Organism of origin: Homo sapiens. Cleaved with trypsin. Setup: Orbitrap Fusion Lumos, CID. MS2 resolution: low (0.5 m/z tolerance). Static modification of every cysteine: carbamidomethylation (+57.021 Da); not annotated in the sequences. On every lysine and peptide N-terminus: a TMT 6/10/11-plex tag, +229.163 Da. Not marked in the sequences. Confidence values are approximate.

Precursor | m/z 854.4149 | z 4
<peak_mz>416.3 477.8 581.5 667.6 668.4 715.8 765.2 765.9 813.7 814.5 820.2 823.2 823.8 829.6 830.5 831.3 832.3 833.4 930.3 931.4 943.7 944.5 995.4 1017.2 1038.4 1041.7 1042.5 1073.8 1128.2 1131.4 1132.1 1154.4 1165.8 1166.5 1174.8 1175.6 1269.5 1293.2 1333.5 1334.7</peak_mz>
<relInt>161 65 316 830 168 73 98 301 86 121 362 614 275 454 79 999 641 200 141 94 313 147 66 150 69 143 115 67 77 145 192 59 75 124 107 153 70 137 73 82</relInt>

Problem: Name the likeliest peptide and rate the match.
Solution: KEDGSADGDPVQIDFIDSHVPGEDEER, firm, 99%

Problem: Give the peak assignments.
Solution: y7 831.3, b9²⁺ 667.6, y7+i 832.3, y14²⁺ 823.2, b12²⁺ 829.6, b7²⁺ 581.5, b14²⁺ or y16²⁺ 943.7, b3²⁺ or y7²⁺ 416.3, b15²⁺ 1017.2, b17²⁺ 1131.4, y18²⁺ 1041.7, y8 930.3, b18²⁺ 1174.8, y13²⁺ or b11²⁺ 765.2, y8+i 931.4, b10²⁺ 715.8, b9 1333.5, y11 1269.5, b16²⁺ 1073.8, y10 1154.4